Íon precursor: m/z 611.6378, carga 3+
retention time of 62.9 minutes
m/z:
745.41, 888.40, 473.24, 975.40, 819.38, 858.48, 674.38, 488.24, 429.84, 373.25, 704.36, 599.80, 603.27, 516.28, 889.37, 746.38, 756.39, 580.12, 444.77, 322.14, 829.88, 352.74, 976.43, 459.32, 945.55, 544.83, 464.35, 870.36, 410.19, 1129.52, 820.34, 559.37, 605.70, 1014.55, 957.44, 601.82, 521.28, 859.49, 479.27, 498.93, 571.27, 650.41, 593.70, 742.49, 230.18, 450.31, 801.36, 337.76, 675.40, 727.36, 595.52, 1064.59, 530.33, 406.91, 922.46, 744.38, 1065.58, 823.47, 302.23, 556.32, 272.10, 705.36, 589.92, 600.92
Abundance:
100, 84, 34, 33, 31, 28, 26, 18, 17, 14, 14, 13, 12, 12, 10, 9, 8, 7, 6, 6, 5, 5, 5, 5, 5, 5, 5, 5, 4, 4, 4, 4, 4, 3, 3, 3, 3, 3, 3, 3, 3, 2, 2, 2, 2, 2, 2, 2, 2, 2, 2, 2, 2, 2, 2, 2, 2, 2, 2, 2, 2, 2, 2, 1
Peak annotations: 322.14 -> y2, 459.32 -> y3, 230.18 -> y3(2+), 516.28 -> y4, 603.27 -> y5, 704.36 -> y6, 352.74 -> y6(2+), 819.38 -> y7, 410.19 -> y7(2+), 888.40 -> y8, 444.77 -> y8(2+), 975.40 -> y9, 488.24 -> y9(2+), 544.83 -> y10(2+), 559.37 -> b3, 674.38 -> b4, 745.41 -> b5, 373.25 -> b5(2+), 858.48 -> b6, 429.84 -> b6(2+), 945.55 -> b7, 473.24 -> b7(2+), 1014.55 -> b8, 1129.52 -> b9, 756.39 -> b13(2+), 829.88 -> b14(2+), 870.36 -> y8-18, 957.44 -> y9-18, 479.27 -> y9-18(2+), 571.27 -> y11-18(2+), 464.35 -> b7-18(2+), 498.93 -> b8-18(2+), 650.41 -> b11-18(2+), 675.40 -> b4 13C, 705.36 -> y6 13C, 746.38 -> b5 13C, 820.34 -> y7 13C, 859.49 -> b6 13C, 889.37 -> y8 13C, 976.43 -> y9 13C
Ranking:
#1 [TMT6plex]-SLEDALSS[Dehydrated]DTSGHFR	80%
#2 [TMT6plex]-SLEDALSSD[Dehydrated]TSGHFR	10%
The peaks do not settle the modification site.
Source protein: Annexin A6 (ANXA6, P08133)
Residues: 484-498
Protein's organism: Homo sapiens
Observed mass: 1831.892 Da

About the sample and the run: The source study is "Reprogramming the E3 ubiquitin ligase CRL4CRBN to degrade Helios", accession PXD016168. The sample was prepared from Homo sapiens. Recorded for this sample: run type: fraction series; strain: Jurkat; material: cells; health: T-cell acute lymphoblastic leukemia cell line; time: 4 hours; tmt channels: vehicle (DMSO) x3, ALV1 1 µM, ALV2 1 µM; fraction: 3. Protease: trypsin. The mass spectrometer used was Orbitrap Fusion Lumos, with CID as the fragmentation method. The fragment scans are low resolution (about ±0.5 m/z).